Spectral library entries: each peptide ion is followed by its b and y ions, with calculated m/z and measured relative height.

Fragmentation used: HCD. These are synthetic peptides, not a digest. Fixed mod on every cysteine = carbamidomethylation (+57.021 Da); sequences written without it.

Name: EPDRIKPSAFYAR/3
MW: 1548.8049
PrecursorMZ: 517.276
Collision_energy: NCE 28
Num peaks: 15
175.119 150 y1
227.103 80 b2
246.156 34 y2
406.208 999 y7 2+
409.219 171 y3
418.735 92 b7 2+
556.288 382 y4
604.849 97 y10 2+
611.315 80 b5
627.325 367 y5
662.362 138 y11 2+
710.888 69 y12 2+
714.357 281 y6
739.410 330 b6
811.410 587 y7

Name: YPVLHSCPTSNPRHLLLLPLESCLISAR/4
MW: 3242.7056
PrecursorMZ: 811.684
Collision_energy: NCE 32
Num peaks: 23
175.119 999 y1
261.123 445 b2
333.188 343 y3
360.192 207 b3
360.197 207 y6 2+
446.272 349 y4
473.276 147 b4
549.600 104 b14 3+
559.356 324 y5
573.303 336 y10 2+
587.295 247 b15 3+
624.989 219 b16 3+
697.367 112 b6
719.387 190 y6
770.424 123 b20 3+
806.419 742 y7
823.896 377 b14 2+
880.438 342 b15 2+
935.461 750 y8
936.981 399 b16 2+
993.523 432 b17 2+
1048.546 439 y9
1145.598 679 y10

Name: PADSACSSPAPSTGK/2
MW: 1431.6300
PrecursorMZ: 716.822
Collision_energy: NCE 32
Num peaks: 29
147.113 52 y1
169.097 288 b2
204.134 154 y2
284.124 538 b3
305.182 155 y3
371.156 225 b4
392.214 86 y4
442.193 163 b5
489.267 999 y5
496.229 12 y10 2+
560.304 71 y6
602.224 86 b6
632.777 5 y13 2+
657.357 550 y7
668.296 7 y14 2+
689.256 38 b7
744.389 231 y8
776.288 85 b8
831.421 289 y9
873.341 16 b9
944.378 133 b10
991.451 370 y10
1041.431 10 b11
1062.488 177 y11
1128.463 12 b12
1149.521 152 y12
1229.510 15 b13
1264.547 267 y13
1335.584 144 y14